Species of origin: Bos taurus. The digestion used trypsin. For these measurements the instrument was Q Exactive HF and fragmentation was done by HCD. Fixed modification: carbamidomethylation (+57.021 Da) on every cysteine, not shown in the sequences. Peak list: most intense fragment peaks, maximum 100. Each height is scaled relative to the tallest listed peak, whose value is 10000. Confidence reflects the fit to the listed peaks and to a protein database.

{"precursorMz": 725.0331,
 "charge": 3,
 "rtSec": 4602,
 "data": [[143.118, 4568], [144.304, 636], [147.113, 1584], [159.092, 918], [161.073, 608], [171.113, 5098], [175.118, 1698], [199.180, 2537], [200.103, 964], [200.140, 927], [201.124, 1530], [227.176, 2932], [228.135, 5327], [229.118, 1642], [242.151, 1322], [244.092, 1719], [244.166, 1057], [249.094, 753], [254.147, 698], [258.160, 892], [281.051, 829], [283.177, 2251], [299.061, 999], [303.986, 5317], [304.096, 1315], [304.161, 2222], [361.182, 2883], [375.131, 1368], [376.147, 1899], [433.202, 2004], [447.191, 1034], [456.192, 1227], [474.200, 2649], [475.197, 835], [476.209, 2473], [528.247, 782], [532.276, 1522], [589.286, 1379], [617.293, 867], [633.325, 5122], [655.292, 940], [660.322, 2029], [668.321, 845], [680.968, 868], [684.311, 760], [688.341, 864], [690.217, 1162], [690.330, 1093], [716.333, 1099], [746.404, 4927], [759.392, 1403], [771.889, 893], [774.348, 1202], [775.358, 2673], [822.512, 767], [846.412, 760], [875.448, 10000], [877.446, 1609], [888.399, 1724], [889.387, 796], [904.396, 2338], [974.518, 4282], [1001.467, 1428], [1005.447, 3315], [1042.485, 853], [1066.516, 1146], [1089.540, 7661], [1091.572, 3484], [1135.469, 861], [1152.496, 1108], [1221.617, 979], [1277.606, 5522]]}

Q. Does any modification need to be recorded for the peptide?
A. Yes, the peptide bears oxidation on M11.

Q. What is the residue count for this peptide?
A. Number of residues: 20.

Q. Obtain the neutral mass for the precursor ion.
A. Subtract 1.00728 from the m/z and multiply the result by 3: 2172.077 Da.

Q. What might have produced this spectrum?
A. {"ILLQGTPVAQM[Oxidation]TEDAIDGER": 0.99}

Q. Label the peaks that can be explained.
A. 175.118 is y1 | 304.161 is y2 | 361.182 is y3 | 476.209 is y4 | 589.286 is y5 | 660.322 is y6 | 775.358 is y7 | 904.396 is y8 | 1005.447 is y9 | 1152.496 is y10 | 774.348 is y14^2+ | 227.176 is b2 | 822.512 is b8 | 1135.469 is y10-17 | 199.180 is a2
Likely co-fragmented peptide: VAGMDVELTVEER [z=2] - 171.113 is b2 | 228.135 is b3 | 433.202 is y3 | 474.200 is b5 | 746.404 is y6 | 875.448 is y7 | 974.518 is y8 | 1089.540 is y9 | 1277.606 is y11